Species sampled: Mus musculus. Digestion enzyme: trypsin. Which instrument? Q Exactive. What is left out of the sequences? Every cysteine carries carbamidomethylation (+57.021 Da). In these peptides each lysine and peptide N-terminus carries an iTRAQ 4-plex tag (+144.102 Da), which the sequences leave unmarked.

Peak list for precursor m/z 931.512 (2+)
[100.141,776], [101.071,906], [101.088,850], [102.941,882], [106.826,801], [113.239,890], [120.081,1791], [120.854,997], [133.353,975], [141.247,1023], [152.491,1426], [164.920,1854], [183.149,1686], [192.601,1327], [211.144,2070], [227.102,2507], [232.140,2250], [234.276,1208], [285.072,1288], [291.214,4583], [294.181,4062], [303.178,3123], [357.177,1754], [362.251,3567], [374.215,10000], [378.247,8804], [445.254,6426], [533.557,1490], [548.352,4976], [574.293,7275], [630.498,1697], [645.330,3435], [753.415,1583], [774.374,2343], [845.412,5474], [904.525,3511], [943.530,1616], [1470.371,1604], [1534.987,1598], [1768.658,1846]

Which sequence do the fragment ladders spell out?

Since the precursor at m/z 931.512 has charge 2+, its neutral mass is 1861.009 Da.

The y-ion series, read from the C-terminus, with a start of 19.018 (water plus a proton):
y1 291.214: +272.196 = K(+144.10)
y2 378.247: +87.033 = S
y4 548.352: +170.105 = a gap that fits A + V, or G + L/I (order open)
y ion 904.525: +356.173 = a gap, not read here
Delta (MH+ - last y): 957.49 = a gap, not read here

b ions read from the N-terminal end; the starting point is a proton (1.007):
b1 232.140: +231.133 = S with the terminal +144.10
b2 303.178: +71.038 = A
b3 374.215: +71.037 = A
b4 445.254: +71.039 = A
b5 574.293: +129.039 = E
b6 645.330: +71.037 = A
b7 774.374: +129.044 = E
b8 845.412: +71.038 = A

Given the precursor mass, the b ion at 845.412 and the y ion at 904.525 break bonds that are 113.09 apart: L/I

Reading, N- to C-terminus: SAAAEAEAL{356.173}{170.105}SK (unresolved stretches are given as masses). L = Leu or Ile.

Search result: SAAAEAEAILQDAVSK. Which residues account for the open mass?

356.173 = LQD (calculated 356.170)
170.105 = AV (calculated 170.106)
Total: 1861.004 Da calculated, 1861.009 Da from the precursor.

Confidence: confident
Fragment assignments:
291.21 y(1)+
378.25 y(2)+
548.35 y(4)+
904.53 y(7)+
232.14 b(1)+
303.18 b(2)+
374.22 b(3)+
445.25 b(4)+
574.29 b(5)+
645.33 b(6)+
774.37 b(7)+
845.41 b(8)+
357.18 internal LQD
101.07 Q immonium